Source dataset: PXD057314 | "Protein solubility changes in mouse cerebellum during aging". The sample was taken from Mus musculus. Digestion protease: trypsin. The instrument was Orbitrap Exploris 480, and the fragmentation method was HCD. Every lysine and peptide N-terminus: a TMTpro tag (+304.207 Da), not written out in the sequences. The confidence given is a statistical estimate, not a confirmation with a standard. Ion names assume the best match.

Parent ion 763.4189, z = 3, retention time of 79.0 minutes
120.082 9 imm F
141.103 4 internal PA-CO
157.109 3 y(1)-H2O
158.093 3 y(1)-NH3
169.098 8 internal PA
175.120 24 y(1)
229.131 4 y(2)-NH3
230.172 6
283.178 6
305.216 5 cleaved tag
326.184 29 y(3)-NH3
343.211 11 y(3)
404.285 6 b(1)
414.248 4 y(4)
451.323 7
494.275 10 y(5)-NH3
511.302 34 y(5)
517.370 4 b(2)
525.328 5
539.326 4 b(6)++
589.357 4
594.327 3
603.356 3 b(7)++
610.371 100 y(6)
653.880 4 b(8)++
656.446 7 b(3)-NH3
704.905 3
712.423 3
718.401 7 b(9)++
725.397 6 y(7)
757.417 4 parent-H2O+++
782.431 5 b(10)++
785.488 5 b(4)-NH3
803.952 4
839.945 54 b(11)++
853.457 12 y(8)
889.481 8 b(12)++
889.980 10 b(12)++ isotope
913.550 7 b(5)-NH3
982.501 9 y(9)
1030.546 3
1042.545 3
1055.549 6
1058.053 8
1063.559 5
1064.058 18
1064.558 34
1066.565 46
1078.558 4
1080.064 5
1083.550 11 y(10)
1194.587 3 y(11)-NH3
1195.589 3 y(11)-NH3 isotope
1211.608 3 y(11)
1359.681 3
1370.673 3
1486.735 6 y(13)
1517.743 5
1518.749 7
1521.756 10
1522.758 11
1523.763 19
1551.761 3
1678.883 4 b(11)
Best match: VLREQFQTEQDVPAPAR
Probability correct: 99%
Not ruled out: none found
Precursor error: +4.5 ppm
Intensity explained: 65%
Bonds covered: 13 of 16
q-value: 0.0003
Measured neutral mass: 2287.235 Da
Order not fixed by the main ion series: R3-E4, Q5-F6, P15-A16